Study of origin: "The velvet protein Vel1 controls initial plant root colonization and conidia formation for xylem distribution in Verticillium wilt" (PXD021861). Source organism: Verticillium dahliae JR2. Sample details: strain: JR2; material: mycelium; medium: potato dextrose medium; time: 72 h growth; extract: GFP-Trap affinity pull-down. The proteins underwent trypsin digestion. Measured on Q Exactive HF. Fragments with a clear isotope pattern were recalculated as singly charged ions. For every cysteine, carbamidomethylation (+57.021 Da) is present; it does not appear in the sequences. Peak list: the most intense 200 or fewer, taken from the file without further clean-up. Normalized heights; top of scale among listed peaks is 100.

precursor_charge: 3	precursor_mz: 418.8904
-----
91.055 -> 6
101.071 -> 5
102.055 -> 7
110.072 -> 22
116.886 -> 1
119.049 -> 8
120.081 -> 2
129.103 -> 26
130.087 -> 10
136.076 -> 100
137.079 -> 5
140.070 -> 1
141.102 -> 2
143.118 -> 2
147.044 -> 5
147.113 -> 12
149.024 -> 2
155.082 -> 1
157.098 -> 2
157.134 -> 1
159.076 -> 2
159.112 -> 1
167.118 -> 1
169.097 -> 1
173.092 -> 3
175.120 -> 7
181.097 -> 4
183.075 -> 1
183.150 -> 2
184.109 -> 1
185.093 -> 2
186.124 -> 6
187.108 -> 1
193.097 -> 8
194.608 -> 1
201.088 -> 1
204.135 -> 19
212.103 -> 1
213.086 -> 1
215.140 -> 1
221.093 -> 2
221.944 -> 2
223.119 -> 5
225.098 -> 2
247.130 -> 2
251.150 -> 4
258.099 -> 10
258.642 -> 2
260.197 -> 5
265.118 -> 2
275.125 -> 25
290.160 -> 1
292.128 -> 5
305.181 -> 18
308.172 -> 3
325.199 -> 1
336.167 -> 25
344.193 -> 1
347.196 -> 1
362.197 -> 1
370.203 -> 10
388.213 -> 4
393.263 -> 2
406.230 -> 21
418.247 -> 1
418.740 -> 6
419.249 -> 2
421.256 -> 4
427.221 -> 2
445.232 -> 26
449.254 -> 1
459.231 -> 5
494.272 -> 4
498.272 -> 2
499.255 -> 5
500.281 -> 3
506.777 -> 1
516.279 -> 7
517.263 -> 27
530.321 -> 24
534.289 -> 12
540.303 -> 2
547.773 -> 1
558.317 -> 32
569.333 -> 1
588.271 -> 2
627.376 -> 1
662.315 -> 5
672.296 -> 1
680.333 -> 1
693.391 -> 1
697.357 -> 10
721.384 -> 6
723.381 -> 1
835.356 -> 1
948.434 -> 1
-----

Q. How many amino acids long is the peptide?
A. The peptide has 11 residues.

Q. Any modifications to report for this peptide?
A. No, none.

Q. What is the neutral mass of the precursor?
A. In daltons, 1253.649, from (m/z − 1.00728) × 3.

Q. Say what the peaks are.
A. [(147.113, "y1"), (204.135, "y2"), (305.181, "y3"), (406.230, "y4"), (534.289, "y5"), (697.357, "y6"), (275.125, "b2"), (388.213, "b3"), (194.608, "b3++"), (445.232, "b4"), (223.119, "b4++"), (558.317, "b5"), (721.384, "b6"), (129.103, "y1-H2O"), (130.087, "y1-NH3"), (186.124, "y2-H2O"), (187.108, "y2-NH3"), (516.279, "y5-H2O"), (517.263, "y5-NH3"), (258.642, "y5-H2O++"), (370.203, "b3-H2O"), (427.221, "b4-H2O"), (540.303, "b5-H2O"), (247.130, "a2"), (530.321, "a5"), (159.076, "int(TG)"), (251.150, "int(HL)"), (292.128, "int(YQ)"), (308.172, "int(HLG)"), (421.256, "int(HLGL)"), (101.071, "imm Q"), (110.072, "imm H"), (136.076, "imm Y"), (137.079, "imm Y isotope")]

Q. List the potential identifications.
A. HHLGLYQTTGK
Confidence: near certain, 99%

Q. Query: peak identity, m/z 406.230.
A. The peak at m/z 406.230 is y4: the last 4 residues (TTGK), charge 1+.

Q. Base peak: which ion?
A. m/z: 136.076 | Ion: imm Y | Description: the immonium ion of tyrosine